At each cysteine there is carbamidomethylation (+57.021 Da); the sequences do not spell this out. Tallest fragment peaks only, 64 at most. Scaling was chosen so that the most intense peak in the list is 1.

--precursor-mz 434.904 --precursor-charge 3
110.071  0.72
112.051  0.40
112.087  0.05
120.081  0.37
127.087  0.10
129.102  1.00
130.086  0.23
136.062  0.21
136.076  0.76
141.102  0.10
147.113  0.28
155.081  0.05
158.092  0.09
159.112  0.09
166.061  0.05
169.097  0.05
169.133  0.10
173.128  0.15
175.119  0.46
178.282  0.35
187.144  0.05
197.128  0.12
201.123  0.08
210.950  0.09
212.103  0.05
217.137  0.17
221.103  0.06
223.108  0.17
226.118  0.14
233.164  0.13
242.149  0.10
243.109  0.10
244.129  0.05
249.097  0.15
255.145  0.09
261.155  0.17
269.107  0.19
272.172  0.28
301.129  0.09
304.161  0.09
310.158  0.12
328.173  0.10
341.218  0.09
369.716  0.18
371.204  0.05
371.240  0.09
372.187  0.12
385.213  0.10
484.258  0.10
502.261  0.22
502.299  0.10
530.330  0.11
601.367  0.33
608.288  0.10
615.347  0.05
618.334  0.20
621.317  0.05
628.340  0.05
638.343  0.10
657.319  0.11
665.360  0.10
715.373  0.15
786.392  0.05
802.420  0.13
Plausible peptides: {"KMLQHYLQNK": "confident, 99%"}
Theoretical neutral mass: 1301.6914 Da
Intensity explained: 37%
Bonds covered: 5 of 9
Protein: Nucleoporin NUP188 (Nup188, Q6ZQH8)
Residues whose order the peaks leave open: K1-Q4, L7-Q8
Labelled peaks:
ion	m/z
y1	147.11
y2	261.16
y4	502.30
y5	665.36
y6	802.42
b5	638.34
y1-H2O	129.10
y1-NH3	130.09
y2-NH3	244.13
y3-H2O	371.20
y3-NH3	372.19
b4-NH3	484.26
b5-NH3	621.32
immonium H	110.07
immonium Y	136.08

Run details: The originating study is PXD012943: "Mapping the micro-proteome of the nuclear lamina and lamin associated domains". organism=Mus musculus. Proximity labelling (BioID with BioSITe peptide enrichment) in mouse fibroblasts maps proteins at the nuclear lamina and lamin-associated domains (LADs). Cells expressing BirA-m6A-tracer with DD-Dam-LMNB1 were grown with or without shield-1 ligand, and compared with LAP2β-BioID and BirA-m6A-tracer-only controls. Digest: trypsin. Precursors were fragmented using HCD; instrument: LTQ Orbitrap.